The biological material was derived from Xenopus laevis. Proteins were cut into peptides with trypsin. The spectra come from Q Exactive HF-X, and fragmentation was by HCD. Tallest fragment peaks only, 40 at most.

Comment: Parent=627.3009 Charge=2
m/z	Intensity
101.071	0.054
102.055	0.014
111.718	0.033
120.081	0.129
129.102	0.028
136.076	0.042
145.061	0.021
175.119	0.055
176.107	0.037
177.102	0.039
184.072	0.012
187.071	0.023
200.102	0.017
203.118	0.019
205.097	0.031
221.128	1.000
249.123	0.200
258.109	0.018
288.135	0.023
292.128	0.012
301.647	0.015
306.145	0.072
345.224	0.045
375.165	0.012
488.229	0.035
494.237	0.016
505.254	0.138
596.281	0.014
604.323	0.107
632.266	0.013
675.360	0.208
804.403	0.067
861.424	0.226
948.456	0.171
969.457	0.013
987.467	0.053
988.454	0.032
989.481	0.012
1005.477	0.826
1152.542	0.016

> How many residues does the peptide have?
Length: 12 residues.

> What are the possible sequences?
TFGSGEAVC[Carbamidomethyl]GLR (99%)

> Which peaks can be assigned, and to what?
102.055 = imm. E; 120.081 = imm. F; 145.061 = internal-GS; 175.119 = y(1); 177.102 = internal-FG-CO; 187.071 = internal-GE; 205.097 = internal-FG; 221.128 = a(2); 249.123 = b(2); 258.109 = internal-GEA; 288.135 = b(3)-H2O; 292.128 = internal-FGS; 306.145 = b(3); 345.224 = y(3); 375.165 = b(4)-H2O; 488.229 = y(4)-NH3; 494.237 = y(10)-H2O^2; 505.254 = y(4); 604.323 = y(5); 632.266 = b(7)-H2O; 675.360 = y(6); 804.403 = y(7); 861.424 = y(8); 948.456 = y(9); 987.467 = y(10)-H2O; 988.454 = y(10)-NH3; 1005.477 = y(10); 1152.542 = y(11)

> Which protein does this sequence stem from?
Prothrombin (LOC443652, Q6GNK4), residues 321 to 332 (shared; other genes: 2).

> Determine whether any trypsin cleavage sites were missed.
Zero missed sites.

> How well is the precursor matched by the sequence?
The error is +0.2 ppm, given a calculated m/z of 627.3008.